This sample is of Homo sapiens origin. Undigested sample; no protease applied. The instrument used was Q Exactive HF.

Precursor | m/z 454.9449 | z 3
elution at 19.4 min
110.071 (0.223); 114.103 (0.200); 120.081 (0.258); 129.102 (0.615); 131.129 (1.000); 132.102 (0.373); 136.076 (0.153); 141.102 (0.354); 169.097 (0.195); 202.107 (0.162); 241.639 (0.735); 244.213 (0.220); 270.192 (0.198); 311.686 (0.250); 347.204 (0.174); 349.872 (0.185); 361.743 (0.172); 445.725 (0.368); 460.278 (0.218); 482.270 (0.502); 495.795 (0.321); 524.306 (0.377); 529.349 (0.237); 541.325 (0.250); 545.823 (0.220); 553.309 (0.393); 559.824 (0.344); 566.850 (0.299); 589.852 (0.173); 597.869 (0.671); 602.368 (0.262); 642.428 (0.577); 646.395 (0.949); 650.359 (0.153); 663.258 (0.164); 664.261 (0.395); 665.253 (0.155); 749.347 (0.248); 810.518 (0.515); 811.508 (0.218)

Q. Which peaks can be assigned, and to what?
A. {"646.395": "y11++", "597.869": "y10++", "642.428": "y5+", "810.518": "y7+", "482.270": "internal PLRD", "553.309": "b5+", "132.102": "y1+", "141.102": "a2+", "559.824": "b10++", "495.795": "b9++", "541.325": "y9++", "529.349": "y4+", "169.097": "b2+", "650.359": "b6+"}

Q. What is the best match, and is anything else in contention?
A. {"APLRDPALRQLL": 0.99}

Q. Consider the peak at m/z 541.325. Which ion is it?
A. m/z 541.325, ion y9++, the last 9 residues (RDPALRQLL), charge 2+.

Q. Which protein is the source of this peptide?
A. Progranulin (GRN, P28799), residues 582 to 593.